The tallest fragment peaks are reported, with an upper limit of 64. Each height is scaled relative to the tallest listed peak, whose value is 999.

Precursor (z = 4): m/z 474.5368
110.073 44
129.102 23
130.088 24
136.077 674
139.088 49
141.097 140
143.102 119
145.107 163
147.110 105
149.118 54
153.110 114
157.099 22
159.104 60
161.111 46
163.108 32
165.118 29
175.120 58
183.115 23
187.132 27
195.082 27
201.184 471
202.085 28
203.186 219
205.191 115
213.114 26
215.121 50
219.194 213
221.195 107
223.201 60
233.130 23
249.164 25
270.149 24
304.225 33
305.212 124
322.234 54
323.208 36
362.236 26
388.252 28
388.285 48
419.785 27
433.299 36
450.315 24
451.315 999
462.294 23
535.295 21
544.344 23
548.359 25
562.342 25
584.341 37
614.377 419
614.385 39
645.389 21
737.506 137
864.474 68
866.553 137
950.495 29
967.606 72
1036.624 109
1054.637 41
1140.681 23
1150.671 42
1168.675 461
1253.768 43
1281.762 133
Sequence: (+304.21)-K(+304.21)ETSNLYK(+304.21) (almost certain)
Modified residues: an iTRAQ 8-plex tag on the N-terminus, an iTRAQ 8-plex tag on K1 and an iTRAQ 8-plex tag on K8
Elemental formula: C64[13C]21H143N20[15N]3O24
Calculated monoisotopic mass: 1894.1292 Da
Error: -5.8 ppm
Matched intensity: 46%
Observed mass: 1894.118 Da
Order not fixed by the main ion series: none
Ions assigned: 136.08 = Y immonium, 305.21 = tag ion, 451.32 = y1, 614.39 = y2, 737.51 = b1, 866.55 = b2, 967.61 = b3, 1036.62 = b4-H2O, 1054.64 = b4, 1140.68 = a5, 1150.67 = b5-H2O, 1168.68 = b5, 1253.77 = a6, 1281.76 = b6

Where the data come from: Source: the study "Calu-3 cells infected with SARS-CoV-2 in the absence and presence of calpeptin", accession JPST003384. The biological material was derived from Homo sapiens. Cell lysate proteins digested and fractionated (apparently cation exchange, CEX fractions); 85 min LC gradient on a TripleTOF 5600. The proteins underwent trypsin digestion. Spectra from TripleTOF 5600.